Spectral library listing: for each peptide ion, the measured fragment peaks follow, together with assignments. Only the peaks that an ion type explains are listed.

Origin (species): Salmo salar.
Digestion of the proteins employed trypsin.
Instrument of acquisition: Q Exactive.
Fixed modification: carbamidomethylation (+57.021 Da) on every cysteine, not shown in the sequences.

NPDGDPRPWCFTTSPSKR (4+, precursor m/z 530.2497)
175.119, 35 = y_1
195.076, 17 = b_2-17
213.087, 6 = PD internal
244.152, 28 = y_4^2
254.161, 35 = PR internal
284.140, 9 = PW internal
287.669, 11 = y_5^2
303.214, 6 = y_2
367.125, 6 = b_4-17
385.135, 48 = PDGD internal
390.246, 22 = y_3
470.273, 10 = y_4-17
482.150, 9 = b_5-17
487.298, 100 = y_4
499.177, 15 = b_5
537.292, 16 = PRPW internal
574.331, 60 = y_5
675.378, 84 = y_6
683.835, 5 = y_11^2
697.324, 25 = PRPWC internal
776.426, 42 = y_7
844.389, 20 = PRPWCF internal
923.496, 17 = y_8
1083.526, 5 = y_9
Estimated confidence: confident, 99%

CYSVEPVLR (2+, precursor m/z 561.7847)
169.134, 15 = PV-28 internal
175.119, 31 = y_1
197.129, 13 = PV internal
296.106, 96 = a_2
324.100, 11 = b_2
393.121, 10 = b_3-18
411.133, 11 = b_3
467.296, 7 = y_4-17
484.324, 69 = y_4
595.353, 9 = y_5-18
613.364, 22 = y_5
712.434, 22 = y_6
799.466, 100 = y_7
962.525, 9 = y_8
Estimated confidence: confident, 99%

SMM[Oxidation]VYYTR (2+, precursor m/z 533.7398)
175.119, 27 = y_1
191.085, 54 = a_2
259.140, 18 = y_2-17
276.166, 18 = y_2
302.117, 10 = b_3-64
366.115, 20 = b_3
410.171, 4 = M[Oxidation]VY internal
422.204, 14 = y_3-17
439.230, 32 = y_3
501.739, 8 = precursor-64^2
584.283, 2 = y_4-18
585.268, 8 = y_4-17
602.294, 100 = y_4
701.362, 87 = y_5
784.400, 96 = y_6-64
848.399, 19 = y_6
Estimated confidence: confident, 98%

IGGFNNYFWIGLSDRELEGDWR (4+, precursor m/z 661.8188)
159.091, 35 = Imm-W
171.113, 4 = b_2
175.119, 9 = y_1
201.123, 2 = LS internal
228.133, 3 = b_3
334.153, 4 = FW internal
344.171, 5 = y_2-17
361.198, 100 = y_2
392.156, 2 = NNY internal
489.246, 2 = b_5
530.761, 8 = y_8^2
586.259, 5 = b_6-17
603.285, 4 = b_6
631.791, 8 = y_10^2
688.330, 5 = y_11^2
716.843, 46 = y_12^2
749.319, 7 = b_7-17
773.383, 17 = y_13^2
896.396, 7 = b_8-17
1082.464, 3 = b_9-17
Estimated confidence: confident, 99%

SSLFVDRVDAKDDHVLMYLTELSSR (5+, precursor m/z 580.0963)
158.093, 13 = y_1-17
173.128, 23 = SL-28 internal
175.119, 25 = y_1
187.144, 9 = LT-28 internal
197.129, 12 = LT-18 internal
201.123, 22 = SL internal
215.139, 14 = LT internal
231.098, 13 = TE internal
262.151, 20 = y_2
270.145, 24 = b_3-18
288.156, 9 = b_3
332.154, 8 = y_3-17
349.183, 100 = y_3
462.267, 95 = y_4
562.285, 16 = b_15^3
573.301, 10 = y_5-18
591.309, 69 = y_5
599.977, 20 = b_16^3
674.344, 10 = y_6-18
692.359, 54 = y_6
793.382, 28 = b_14^2
793.885, 38 = b_14^2 iso1
842.916, 23 = b_15^2
964.975, 25 = b_17^2
1019.521, 19 = b_9
1094.535, 5 = b_19-17^2
Estimated confidence: confident, 99%

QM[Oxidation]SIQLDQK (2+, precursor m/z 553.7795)
257.160, 42 = y_2-18
258.144, 100 = y_2-17
275.171, 62 = y_2
346.106, 59 = b_3-17
390.198, 41 = y_3
458.204, 18 = b_4-18
503.282, 44 = y_4
545.271, 19 = precursor-17^2
586.269, 18 = b_5-18
613.328, 24 = y_5-18
614.317, 51 = y_5-17
631.340, 41 = y_5
699.343, 6 = b_6-18
831.457, 49 = y_7
Estimated confidence: confident, 99%